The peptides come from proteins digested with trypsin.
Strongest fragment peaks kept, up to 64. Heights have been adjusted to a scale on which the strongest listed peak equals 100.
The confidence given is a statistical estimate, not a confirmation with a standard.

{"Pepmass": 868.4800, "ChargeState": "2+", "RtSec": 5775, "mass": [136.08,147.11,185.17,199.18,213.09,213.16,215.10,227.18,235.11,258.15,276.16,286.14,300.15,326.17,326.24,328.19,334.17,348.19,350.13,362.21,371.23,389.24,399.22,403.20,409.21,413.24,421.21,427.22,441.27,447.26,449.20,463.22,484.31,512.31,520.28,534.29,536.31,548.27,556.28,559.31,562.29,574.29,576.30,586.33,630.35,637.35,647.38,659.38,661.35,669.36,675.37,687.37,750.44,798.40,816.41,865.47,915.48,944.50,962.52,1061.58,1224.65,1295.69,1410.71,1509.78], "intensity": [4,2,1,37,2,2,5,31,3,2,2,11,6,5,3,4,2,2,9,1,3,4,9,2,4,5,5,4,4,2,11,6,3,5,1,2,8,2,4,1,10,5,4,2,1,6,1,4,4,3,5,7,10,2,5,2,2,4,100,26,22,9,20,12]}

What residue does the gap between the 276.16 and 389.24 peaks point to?
Delta = 113.08; match: leucine or isoleucine (L/I) (residue mass 113.08).

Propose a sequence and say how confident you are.
LIVDAYVPDLTFLEK - very high

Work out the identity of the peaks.
136.08	immonium Y
147.11	y1
185.17	int IV-CO
199.18	a2
213.09	int PD
213.16	int IV
215.10	int VD
227.18	b2
235.11	int AY
258.15	y2-H2O
276.16	y2
286.14	int VDA
326.17	int PDL
326.24	b3
328.19	int IVD
334.17	int AYV
350.13	int DAY
362.21	int LTF
371.23	y3-H2O
389.24	y3
399.22	int IVDA
427.22	int PDLT
441.27	b4
449.20	int VDAY
484.31	a5
512.31	b5
536.31	y4
574.29	int PDLTF
637.35	y5
647.38	a6
675.37	b6
687.37	int PDLTFL
750.44	y6
865.47	y7
944.50	y8-H2O
962.52	y8
1061.58	y9
1224.65	y10
1295.69	y11
1410.71	y12
1509.78	y13

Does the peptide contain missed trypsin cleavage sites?
It has none.

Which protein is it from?
Uncharacterized protein (SMACR_04869, A0A8S9A0G9), residues 14 to 28.

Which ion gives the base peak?
For m/z 962.52, the assignment is y8: the last 8 residues (PDLTFLEK), charge 1+.